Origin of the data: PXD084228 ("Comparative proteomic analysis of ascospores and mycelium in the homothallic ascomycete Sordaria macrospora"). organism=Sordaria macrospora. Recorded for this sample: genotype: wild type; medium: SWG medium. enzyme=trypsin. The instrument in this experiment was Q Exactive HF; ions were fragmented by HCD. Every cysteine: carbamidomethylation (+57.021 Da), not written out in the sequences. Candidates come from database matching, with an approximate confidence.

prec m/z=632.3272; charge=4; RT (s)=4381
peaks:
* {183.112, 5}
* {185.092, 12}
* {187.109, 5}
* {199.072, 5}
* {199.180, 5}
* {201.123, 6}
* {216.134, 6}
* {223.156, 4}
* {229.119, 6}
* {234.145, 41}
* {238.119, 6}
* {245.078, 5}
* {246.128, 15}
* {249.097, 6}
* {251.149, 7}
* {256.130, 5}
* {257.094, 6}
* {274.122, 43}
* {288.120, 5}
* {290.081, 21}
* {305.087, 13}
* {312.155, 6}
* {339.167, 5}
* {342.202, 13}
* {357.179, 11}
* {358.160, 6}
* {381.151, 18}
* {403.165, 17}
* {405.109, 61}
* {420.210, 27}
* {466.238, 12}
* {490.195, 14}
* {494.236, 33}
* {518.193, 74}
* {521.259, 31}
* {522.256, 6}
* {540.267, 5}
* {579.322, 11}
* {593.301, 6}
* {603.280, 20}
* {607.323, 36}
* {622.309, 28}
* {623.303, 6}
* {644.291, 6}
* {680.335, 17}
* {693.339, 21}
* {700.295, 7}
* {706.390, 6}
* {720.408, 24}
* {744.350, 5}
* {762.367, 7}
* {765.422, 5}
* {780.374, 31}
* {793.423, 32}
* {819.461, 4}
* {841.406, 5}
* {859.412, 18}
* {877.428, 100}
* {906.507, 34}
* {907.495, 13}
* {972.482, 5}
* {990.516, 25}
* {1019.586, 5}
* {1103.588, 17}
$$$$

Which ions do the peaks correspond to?
int(LS-H2O) (183.11), int(PS) (185.09), int(SV) (187.11), int(LS) (201.12), y2-H2O (216.13), int(HL-CO) (223.16), int(DI) (229.12), y2 (234.15), int(PSA-H2O) (238.12), int(ED) (245.08), a2 (246.13), int(HL) (251.15), int(PSA) (256.13), b2 (274.12), int(TGE) (288.12), int(CE) (290.08), int(DIL) (342.20), int(LDQ) (357.18), int(EDI) (358.16), int(DQH) (381.15), b3 (403.17), int(CED) (405.11), y4 (420.21), a4 (490.20), int(LDQH) (494.24), b4 (518.19), y5 (521.26), y6 (622.31), y7 (693.34), y8-H2O (762.37), y8 (780.37), y9-H2O (859.41), y9 (877.43), y10 (990.52), y11 (1103.59)

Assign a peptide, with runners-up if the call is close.
ICEDILSVLDQHLIPSATTGESK - near certain, 99%

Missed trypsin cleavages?
No missed cleavages.

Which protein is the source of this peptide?
14-3-3 domain-containing protein (SMACR_00625, A0A8S8ZRF9), residues 95 to 117.